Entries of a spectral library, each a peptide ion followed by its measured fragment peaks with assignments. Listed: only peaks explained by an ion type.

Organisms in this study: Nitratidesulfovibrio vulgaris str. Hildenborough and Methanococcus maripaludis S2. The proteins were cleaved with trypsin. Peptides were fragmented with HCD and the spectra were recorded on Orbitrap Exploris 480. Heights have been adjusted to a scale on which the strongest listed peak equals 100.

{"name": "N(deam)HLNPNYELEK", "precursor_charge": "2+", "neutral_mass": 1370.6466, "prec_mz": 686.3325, "peaks": [[102.055, 8.4, "immonium E"], [110.071, 9.5, "immonium H"], [129.102, 45.0, "y(1)-H2O"], [130.086, 11.9, "y(1)-NH3"], [136.076, 6.9, "immonium Y"], [147.113, 22.9, "y(1)"], [212.103, 6.8, "int(NP)"], [225.099, 86.5, "a(2)"], [235.083, 22.1, "b(2)-H2O"], [236.065, 8.2, "b(2)-NH3"], [251.151, 5.5, "int(HL)"], [253.094, 64.1, "b(2)"], [258.146, 12.7, "y(2)-H2O"], [276.156, 13.3, "y(2)"], [338.183, 6.3, "a(3)"], [348.167, 16.5, "b(3)-H2O"], [366.178, 34.8, "b(3)"], [389.241, 13.3, "y(3)"], [452.226, 10.1, "a(4)"], [462.210, 18.3, "b(4)-H2O"], [463.199, 13.6, "b(4)-NH3"], [480.221, 33.2, "b(4)"], [504.210, 12.3, "int(PNYE)"], [518.283, 10.9, "y(4)"], [617.295, 9.3, "int(PNYEL)"], [628.820, 14.5, "y(10)(2+)"], [677.328, 25.8, "parent-H2O(2+)"], [677.823, 30.8, "parent-NH3(2+)"], [681.349, 8.6, "y(5)"], [691.312, 5.8, "b(6)"], [746.338, 7.0, "int(PNYELE)"], [795.396, 7.6, "y(6)"], [854.375, 5.4, "b(7)"], [875.424, 5.4, "y(7)-NH3"], [892.443, 100.0, "y(7)"], [966.399, 5.2, "b(8)-NH3"], [983.427, 12.6, "b(8)"], [1006.486, 68.0, "y(8)"], [1096.512, 5.1, "b(9)"], [1119.570, 48.3, "y(9)"]]}
Probability correct: 99%

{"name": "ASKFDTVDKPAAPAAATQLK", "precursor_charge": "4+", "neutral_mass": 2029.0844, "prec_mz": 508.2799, "peaks": [[120.081, 79.8, "immonium F"], [129.102, 100.0, "y(1)-H2O"], [130.086, 38.6, "y(1)-NH3"], [141.103, 14.9, "int(PA-CO)"], [147.113, 98.2, "y(1)"], [169.098, 25.2, "int(PA)"], [230.114, 11.6, "int(TQ)"], [240.134, 18.5, "int(PAA)"], [242.187, 8.1, "y(2)-H2O"], [260.197, 54.4, "y(2)"], [307.186, 7.4, "y(6)-H2O(2+)"], [368.231, 16.7, "int(KPAA)"], [371.231, 7.4, "y(3)-NH3"], [388.253, 8.2, "y(3)"], [400.238, 29.3, "y(8)(2+)"], [434.235, 8.1, "b(4)"], [489.304, 42.7, "y(4)"], [542.331, 8.5, "y(5)-H2O"], [549.266, 15.1, "b(5)"], [560.343, 55.8, "y(5)"], [580.799, 12.4, "b(11)(2+)"], [607.317, 14.6, "b(12)-H2O(2+)"], [616.320, 91.9, "b(12)(2+)"], [631.377, 80.8, "y(6)"], [650.319, 16.6, "b(6)"], [700.363, 15.9, "b(14)(2+)"], [702.418, 45.1, "y(7)"], [749.389, 18.1, "b(7)"], [799.470, 8.4, "y(8)"], [864.414, 15.7, "b(8)"], [992.509, 6.9, "b(9)"]]}
Probability correct: 99%